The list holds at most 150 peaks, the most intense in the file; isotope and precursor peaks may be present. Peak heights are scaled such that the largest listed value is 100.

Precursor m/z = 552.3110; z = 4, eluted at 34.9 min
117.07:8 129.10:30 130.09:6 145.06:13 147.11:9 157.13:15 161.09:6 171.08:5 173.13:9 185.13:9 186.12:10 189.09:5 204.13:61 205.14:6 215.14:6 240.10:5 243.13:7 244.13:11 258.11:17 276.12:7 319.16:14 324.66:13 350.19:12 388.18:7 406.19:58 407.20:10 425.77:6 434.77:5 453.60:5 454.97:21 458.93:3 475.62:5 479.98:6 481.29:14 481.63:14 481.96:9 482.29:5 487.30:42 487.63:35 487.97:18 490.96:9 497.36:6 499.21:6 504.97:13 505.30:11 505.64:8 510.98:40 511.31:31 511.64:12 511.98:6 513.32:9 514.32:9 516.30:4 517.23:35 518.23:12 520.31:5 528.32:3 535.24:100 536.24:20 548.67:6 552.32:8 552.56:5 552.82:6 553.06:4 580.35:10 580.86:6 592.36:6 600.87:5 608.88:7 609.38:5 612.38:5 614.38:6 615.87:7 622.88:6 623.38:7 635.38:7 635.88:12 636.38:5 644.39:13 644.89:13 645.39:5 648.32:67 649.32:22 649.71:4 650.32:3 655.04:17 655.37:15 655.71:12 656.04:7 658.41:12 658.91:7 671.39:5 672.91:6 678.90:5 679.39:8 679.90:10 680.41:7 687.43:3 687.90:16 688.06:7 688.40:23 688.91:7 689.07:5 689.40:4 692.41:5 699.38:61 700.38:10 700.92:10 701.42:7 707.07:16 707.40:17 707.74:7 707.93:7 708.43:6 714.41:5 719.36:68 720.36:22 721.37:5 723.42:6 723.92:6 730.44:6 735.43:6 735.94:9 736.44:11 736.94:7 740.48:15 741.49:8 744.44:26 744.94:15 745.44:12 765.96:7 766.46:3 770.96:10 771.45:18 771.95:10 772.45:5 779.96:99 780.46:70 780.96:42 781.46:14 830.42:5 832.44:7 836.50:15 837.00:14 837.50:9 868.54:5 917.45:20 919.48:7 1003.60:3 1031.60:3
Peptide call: SGVIRVKQYKQSLAIESDGK
P(correct): 0.99
Molecular formula: C96H164N28O31; Calculated mass: 2205.2117 Da; Source protein: Phosphatidylcholine transfer protein (PCTP, Q9UKL6); Precursor neutral mass: 2205.215 Da
Fragment matches: 117.07 -> a2, 129.10 -> y1-H2O, 130.09 -> y1-NH3, 145.06 -> b2, 147.11 -> y1, 157.13 -> int(LA-CO), 185.13 -> int(LA), 186.12 -> y2-H2O, 204.13 -> y2, 205.14 -> y2 13C, 215.14 -> int(IE-CO), 243.13 -> int(IE), 244.13 -> b3, 319.16 -> y3, 324.66 -> y6²⁺, 388.18 -> y4-H2O, 406.19 -> y4, 407.20 -> y4 13C, 425.77 -> b8-H2O²⁺, 434.77 -> b8²⁺, 458.93 -> b12³⁺, 497.36 -> int(IRVK), 513.32 -> b5, 516.30 -> b9²⁺, 517.23 -> y5-H2O, 518.23 -> y5-H2O 13C, 520.31 -> b14³⁺, 535.24 -> y5, 536.24 -> y5 13C, 580.35 -> b10²⁺, 580.86 -> b10²⁺ 13C, 612.38 -> b6, 635.38 -> b11-H2O²⁺, 644.39 -> b11²⁺, 644.89 -> b11²⁺ 13C, 645.39 -> b11²⁺ 13C2, 648.32 -> y6, 649.32 -> y6 13C, 650.32 -> y6 13C2, 655.04 -> y17³⁺, 655.37 -> y17³⁺ 13C, 655.71 -> y17³⁺ 13C2, 656.04 -> y17³⁺ 13C3, 678.90 -> b12-H2O²⁺, 679.39 -> b12-H2O²⁺ 13C, 679.90 -> b12-H2O²⁺ 13C2, 680.41 -> b12-H2O²⁺ 13C3, 687.90 -> b12²⁺, 688.06 -> y18³⁺, 688.40 -> b12²⁺ 13C, 688.91 -> b12²⁺ 13C2, 707.07 -> y19³⁺, 707.40 -> y19³⁺ 13C, 707.74 -> y19³⁺ 13C2, 719.36 -> y7, 720.36 -> y7 13C, 721.37 -> y7 13C2, 735.43 -> b13-H2O²⁺, 735.94 -> b13-H2O²⁺ 13C, 736.44 -> b13-H2O²⁺ 13C2, 736.94 -> b13-H2O²⁺ 13C3, 740.48 -> b7, 741.49 -> b7 13C, 744.44 -> b13²⁺, 744.94 -> b13²⁺ 13C, 770.96 -> b14-H2O²⁺, 771.45 -> b14-NH3²⁺, 771.95 -> b14-NH3²⁺ 13C, 772.45 -> b14-NH3²⁺ 13C2, 779.96 -> b14²⁺, 780.46 -> b14²⁺ 13C, 780.96 -> b14²⁺ 13C2, 781.46 -> b14²⁺ 13C3, 832.44 -> y8, 836.50 -> b15²⁺, 837.00 -> b15²⁺ 13C, 837.50 -> b15²⁺ 13C2, 868.54 -> b8, 919.48 -> y9, 1031.60 -> b9

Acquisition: This sample is of Homo sapiens origin. The proteins were cleaved with trypsin. Acquired with HCD fragmentation.